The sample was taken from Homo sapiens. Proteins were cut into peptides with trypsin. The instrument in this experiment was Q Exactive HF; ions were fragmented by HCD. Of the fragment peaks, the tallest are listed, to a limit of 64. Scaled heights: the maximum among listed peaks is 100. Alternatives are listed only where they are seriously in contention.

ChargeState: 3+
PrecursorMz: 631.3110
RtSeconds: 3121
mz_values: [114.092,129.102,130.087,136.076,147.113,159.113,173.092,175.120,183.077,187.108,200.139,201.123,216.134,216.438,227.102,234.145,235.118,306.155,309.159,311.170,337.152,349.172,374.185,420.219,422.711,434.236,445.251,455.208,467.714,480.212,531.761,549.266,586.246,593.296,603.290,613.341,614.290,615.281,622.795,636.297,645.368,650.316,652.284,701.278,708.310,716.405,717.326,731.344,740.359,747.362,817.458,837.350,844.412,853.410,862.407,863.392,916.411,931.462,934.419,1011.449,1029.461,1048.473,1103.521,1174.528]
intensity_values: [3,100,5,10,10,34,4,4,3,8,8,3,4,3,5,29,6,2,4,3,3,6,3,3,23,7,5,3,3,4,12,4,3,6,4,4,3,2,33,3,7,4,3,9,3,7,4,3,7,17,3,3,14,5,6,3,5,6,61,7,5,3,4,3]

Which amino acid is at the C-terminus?
R, arginine.

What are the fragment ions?
175.120 y(1), 434.236 y(4), 549.266 y(5), 650.316 y(6), 747.362 y(7), 374.185 y(7)++, 844.412 y(8), 422.711 y(8)++, 931.462 y(9), 1103.521 y(11), 740.359 y(15)++, 853.410 y(17)++, 187.108 b(2), 614.290 y(13)-H2O++, 731.344 y(15)-H2O++, 159.113 a(2), 306.155 int PHA, 603.290 int PEPHAA

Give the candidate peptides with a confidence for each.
{"SVPEPHAATASPPTDGTTR": "high"}

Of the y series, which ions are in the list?
y1, y4, y5, y6, y7, y8, y9, y11, y15 and y17.

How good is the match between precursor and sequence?
The theoretical m/z is 631.3097, which gives an error of +2.1 ppm.

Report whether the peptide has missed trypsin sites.
No missed cleavages.